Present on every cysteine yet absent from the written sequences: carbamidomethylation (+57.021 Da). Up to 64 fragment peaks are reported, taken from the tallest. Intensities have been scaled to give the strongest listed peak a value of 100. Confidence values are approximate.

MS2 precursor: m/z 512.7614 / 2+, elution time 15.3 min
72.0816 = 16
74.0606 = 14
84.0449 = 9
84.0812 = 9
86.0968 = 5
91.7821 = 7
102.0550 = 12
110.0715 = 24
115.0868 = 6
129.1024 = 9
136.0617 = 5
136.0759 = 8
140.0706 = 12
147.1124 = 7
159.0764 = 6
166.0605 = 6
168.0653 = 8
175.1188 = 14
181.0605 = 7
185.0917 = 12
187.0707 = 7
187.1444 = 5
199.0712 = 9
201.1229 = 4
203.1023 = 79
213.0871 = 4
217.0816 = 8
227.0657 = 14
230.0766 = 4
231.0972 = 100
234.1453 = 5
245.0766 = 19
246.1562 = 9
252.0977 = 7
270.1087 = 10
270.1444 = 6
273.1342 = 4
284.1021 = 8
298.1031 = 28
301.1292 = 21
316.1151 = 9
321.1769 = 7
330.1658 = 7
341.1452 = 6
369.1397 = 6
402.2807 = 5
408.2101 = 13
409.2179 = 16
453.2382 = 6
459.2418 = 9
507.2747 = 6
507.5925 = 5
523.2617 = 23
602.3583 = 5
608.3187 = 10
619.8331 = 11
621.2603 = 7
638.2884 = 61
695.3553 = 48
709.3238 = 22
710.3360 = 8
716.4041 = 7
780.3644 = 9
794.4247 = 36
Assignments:
147.1124 y1
234.1453 y2
321.1769 y3
408.2101 y4
507.2747 y5
608.3187 y6
695.3553 y7
794.4247 y8
231.0972 b2
330.1658 b3
129.1024 y1-H2O
213.0871 b2-H2O
74.0606 a1
203.1023 a2
201.1229 int. TV
72.0816 Imm-V
84.0449 Imm-E-H2O
84.0812 Imm-K-NH3
102.0550 Imm-E
Best hit: TEVSTVSSSK
Estimated confidence: very high, 99%
Chemical formula: C41H73N11O19
Backbone bonds with an ion: 8 of 9
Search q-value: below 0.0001
Protein: Short-wave-sensitive opsin 1 (Opn1sw, P51491)
Location: 333-342

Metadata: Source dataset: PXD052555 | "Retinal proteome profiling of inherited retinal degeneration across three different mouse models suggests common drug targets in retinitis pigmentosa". Sample organism: Mus musculus. Conditions of this sample: material: retina; genotype: Pde6b rd10 homozygous; health: retinitis pigmentosa model; time: postnatal day 38; setting: dark rearing to postnatal day 28, then cyclic light rearing for 9 days; sex: female. Protease: trypsin. For these measurements the instrument was Q Exactive and fragmentation was done by HCD.